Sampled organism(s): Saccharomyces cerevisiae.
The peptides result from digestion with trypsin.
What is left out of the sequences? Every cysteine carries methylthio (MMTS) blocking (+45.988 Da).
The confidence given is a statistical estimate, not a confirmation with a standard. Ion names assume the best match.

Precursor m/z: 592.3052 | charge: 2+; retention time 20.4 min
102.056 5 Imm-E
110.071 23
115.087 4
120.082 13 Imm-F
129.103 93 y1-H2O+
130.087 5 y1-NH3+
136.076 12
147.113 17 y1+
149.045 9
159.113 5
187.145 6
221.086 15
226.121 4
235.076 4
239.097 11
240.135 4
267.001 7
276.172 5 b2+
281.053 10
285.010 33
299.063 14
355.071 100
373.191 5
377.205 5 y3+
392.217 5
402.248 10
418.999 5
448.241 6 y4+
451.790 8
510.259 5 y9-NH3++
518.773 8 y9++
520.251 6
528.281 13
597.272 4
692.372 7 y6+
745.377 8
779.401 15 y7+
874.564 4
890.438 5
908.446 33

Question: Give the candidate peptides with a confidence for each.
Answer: FKESLMATEK - 0.99

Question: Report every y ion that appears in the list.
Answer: y1, y3, y4, y6, y7 and y9.

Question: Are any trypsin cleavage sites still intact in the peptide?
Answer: Cleavage did not occur after K2; the total is 1.